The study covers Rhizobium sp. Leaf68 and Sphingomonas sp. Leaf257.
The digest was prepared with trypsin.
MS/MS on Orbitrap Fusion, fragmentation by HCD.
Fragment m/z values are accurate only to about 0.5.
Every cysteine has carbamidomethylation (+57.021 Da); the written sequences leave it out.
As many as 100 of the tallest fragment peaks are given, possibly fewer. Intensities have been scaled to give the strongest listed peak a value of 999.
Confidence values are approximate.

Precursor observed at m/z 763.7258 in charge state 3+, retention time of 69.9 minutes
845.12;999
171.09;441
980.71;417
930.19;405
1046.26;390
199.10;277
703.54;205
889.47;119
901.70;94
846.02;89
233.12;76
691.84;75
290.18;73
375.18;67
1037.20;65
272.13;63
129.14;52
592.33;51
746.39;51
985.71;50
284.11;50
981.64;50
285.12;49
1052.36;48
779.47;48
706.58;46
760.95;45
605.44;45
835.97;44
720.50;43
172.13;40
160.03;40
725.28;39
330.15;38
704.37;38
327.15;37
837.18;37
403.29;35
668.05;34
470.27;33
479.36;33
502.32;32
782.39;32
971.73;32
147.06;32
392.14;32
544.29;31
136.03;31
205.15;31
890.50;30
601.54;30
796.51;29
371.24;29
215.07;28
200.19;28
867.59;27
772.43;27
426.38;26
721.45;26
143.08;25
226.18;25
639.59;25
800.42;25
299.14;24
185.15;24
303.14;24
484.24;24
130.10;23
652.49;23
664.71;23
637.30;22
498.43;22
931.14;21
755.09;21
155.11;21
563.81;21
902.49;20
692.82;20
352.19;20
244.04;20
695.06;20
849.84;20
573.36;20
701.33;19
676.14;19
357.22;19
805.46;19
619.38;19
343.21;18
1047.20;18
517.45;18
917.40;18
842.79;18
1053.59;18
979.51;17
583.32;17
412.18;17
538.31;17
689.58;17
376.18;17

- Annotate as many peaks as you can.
  147.06 = y(1); 392.14 = y(4); 479.36 = y(5); 592.33 = y(6); 889.47 = y(9); 703.54 = y(14)++; 845.12 = y(17)++; 901.70 = y(18)++; 930.19 = y(19)++; 980.71 = y(20)++; 1046.26 = y(21)++; 199.10 = b(2); 330.15 = b(3); 171.09 = a(2); 136.03 = immonium Y; 890.50 = y(9) 13C

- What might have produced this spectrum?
  VVMTGLPADAGPKYPAELSGGMK
How sure: 0.99

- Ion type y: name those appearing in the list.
  y1, y4, y5, y6, y9, y14, y17, y18, y19, y20 and y21.

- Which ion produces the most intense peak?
  At m/z 845.12: y(17)++, corresponding to the last 17 residues (PADAGPKYPAELSGGMK), charge 2+.